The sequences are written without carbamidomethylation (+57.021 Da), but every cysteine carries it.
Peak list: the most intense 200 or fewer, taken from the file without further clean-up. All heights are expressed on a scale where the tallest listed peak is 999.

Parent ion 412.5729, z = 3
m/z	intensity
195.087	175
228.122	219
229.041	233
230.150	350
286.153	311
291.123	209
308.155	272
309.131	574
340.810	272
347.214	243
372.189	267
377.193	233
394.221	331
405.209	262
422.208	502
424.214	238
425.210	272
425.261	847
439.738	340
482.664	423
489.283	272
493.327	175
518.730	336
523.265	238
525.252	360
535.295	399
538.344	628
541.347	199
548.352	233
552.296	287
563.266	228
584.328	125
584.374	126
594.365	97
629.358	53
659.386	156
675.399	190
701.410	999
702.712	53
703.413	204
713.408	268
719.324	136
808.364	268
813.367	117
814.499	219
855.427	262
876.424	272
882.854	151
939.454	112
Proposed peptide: HGNIIYIHIR, confident, 99%
Modifications: none; Molecular formula: C57H90N18O13; Calculated mass: 1234.6935 Da; Precursor error: +2.7 ppm; Explained intensity: 36%; Bond coverage: 6 of 9; From protein: SANT and BTB domain regulator of class switch recombination (Sanbr, Q68FF0); Measured neutral mass: 1234.697 Da
Ions assigned:
b2: 195.087
b3-H2O: 291.123
b3: 309.131
a4: 394.221
b4: 422.208
y3: 425.261
b5: 535.295
y4: 538.344
y5: 701.410
y6: 814.499

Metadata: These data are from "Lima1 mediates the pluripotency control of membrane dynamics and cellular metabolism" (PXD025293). The analysed material came from Mus musculus. Recorded for this sample: treatment: proximity-dependent biotinylation of Lima1 interactors; extract: anti-biotin antibody enrichment of biotinylated peptides. Cleaved with trypsin. MS/MS acquired on timsTOF Pro. Fragments with a clear isotope pattern were recalculated as singly charged ions.